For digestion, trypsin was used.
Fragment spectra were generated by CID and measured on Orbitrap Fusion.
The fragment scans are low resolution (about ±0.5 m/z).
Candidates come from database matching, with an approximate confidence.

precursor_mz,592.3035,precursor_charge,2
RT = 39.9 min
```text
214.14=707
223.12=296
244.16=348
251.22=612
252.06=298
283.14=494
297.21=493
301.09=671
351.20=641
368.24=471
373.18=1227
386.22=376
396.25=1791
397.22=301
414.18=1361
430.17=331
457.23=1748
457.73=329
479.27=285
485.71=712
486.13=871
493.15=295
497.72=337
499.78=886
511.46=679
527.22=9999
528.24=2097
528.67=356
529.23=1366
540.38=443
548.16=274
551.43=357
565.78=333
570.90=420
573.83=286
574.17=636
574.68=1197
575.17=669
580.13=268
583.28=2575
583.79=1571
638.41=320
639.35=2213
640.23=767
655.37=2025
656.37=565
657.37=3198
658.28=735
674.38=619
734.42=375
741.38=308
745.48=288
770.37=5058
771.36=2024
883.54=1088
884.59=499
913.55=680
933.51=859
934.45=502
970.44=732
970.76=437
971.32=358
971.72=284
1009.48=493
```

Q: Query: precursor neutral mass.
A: It is 1182.592 Da, since (m/z − 1.00728) × 2 gives that value.

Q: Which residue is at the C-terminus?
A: Arginine, written R.

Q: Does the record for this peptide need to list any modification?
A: No modifications to list.

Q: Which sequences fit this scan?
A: GGVSIDQPGPTR
Assignment confidence: secure

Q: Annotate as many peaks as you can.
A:
527.22,y5+
770.37,y7+
657.37,b7+
583.28,parent-H2O++
639.35,b7-H2O+
528.24,y5+ isotope
655.37,y6+
771.36,y7+ isotope
396.25,b5-H2O+
414.18,b5+
373.18,y3+
883.54,y8+
486.13,y9++
658.28,b7+ isotope
970.44,y9+
214.14,b3+
301.09,b4+
656.37,y6+ isotope
884.59,y8+ isotope
283.14,b4-H2O+
1009.48,b11+
386.22,a5+
430.17,y4+
638.41,y6-NH3+

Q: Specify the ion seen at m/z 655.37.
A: The peak at m/z 655.37 comes from y6+, that is, the last 6 residues (QPGPTR), charge 1+.

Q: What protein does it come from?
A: Uncharacterized protein (AB1Y20_021641, A0AB34JKR6), residues 53 to 64.